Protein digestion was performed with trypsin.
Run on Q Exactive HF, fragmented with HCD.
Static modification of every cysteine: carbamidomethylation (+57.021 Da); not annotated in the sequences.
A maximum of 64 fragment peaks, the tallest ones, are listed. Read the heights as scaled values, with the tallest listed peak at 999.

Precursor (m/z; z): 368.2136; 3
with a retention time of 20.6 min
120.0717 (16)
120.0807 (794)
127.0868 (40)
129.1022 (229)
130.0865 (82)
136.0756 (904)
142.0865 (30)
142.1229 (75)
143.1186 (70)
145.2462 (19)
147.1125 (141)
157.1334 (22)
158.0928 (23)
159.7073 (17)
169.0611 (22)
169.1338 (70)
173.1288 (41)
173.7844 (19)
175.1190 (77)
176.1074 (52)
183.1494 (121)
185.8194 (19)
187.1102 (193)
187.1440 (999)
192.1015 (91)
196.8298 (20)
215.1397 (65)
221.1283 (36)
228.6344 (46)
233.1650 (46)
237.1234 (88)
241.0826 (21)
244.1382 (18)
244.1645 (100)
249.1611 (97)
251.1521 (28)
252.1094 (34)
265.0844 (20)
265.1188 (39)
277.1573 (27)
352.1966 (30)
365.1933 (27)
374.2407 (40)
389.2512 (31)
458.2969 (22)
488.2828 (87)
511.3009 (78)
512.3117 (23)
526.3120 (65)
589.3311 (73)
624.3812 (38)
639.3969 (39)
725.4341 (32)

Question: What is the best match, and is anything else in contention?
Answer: TIYTIHNLK
Certainty: 99%
Alternatives: -

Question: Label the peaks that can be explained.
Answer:
ion	m/z
y1-H2O	129.1022
y1-NH3	130.0865
immonium Y	136.0756
y1	147.1125
a2	187.1440
b2	215.1397
int(YT-CO)	237.1234
int(IY-CO)	249.1611
int(IH)	251.1521
int(HN)	252.1094
int(YT)	265.1188
int(IY)	277.1573
int(TIH)	352.1966
int(IHN)	365.1933
y3	374.2407
y4	511.3009
y5	624.3812
y6	725.4341

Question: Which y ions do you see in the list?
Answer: y1, y3, y4, y5 and y6.